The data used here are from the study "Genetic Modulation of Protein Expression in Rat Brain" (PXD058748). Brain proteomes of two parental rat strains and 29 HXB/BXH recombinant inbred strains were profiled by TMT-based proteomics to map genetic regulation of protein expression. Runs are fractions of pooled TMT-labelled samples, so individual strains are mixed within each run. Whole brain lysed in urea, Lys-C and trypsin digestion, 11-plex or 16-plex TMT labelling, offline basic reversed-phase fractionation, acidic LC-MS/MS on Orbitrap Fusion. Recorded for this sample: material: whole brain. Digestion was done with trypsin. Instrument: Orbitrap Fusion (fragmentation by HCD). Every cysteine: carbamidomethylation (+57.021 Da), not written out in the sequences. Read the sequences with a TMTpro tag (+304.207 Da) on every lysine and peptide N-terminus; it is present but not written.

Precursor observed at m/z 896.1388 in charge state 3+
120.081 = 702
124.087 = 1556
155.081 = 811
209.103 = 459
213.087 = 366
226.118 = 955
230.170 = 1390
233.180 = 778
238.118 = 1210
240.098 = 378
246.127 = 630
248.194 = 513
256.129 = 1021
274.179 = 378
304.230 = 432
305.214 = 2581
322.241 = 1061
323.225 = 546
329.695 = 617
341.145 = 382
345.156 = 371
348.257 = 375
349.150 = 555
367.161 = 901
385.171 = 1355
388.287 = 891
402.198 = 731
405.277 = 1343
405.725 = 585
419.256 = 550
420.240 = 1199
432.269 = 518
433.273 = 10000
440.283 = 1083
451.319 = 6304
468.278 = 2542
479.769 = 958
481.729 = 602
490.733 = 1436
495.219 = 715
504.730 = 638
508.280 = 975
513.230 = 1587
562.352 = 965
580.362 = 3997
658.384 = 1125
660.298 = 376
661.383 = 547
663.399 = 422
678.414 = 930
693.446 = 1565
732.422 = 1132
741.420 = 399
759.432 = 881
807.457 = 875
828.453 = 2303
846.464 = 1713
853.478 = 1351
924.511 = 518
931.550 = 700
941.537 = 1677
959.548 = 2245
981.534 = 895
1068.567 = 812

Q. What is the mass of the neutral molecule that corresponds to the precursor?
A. That works out to 2685.395 Da: (m/z − 1.00728) × 3.

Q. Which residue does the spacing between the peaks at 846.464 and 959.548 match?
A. The spacing comes out at 113.084. That corresponds to leucine or isoleucine (L/I), residue mass 113.084.

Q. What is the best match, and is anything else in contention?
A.
- QPQTSLPGTEQFSGACLEK [99%]

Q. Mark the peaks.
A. 120.081 [immonium F], 155.081 [internal PG], 226.118 [internal PQ], 238.118 [internal PGT-H2O], 256.129 [internal PGT], 305.214 [whole tag], 385.171 [internal PGTE], 405.277 [a_1], 433.273 [b_1], 451.319 [y_1], 513.230 [internal PGTEQ], 562.352 [y_2-H2O], 580.362 [y_2], 658.384 [b_3], 660.298 [internal PGTEQF], 693.446 [y_3], 741.420 [b_4-H2O], 759.432 [b_4], 828.453 [b_5-H2O], 846.464 [b_5], 853.478 [y_4], 924.511 [y_5], 931.550 [a_6], 941.537 [b_6-H2O], 959.548 [b_6], 981.534 [y_6], 1068.567 [y_7]

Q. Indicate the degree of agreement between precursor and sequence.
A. The deviation from the calculated m/z of 896.1382 is +0.6 ppm.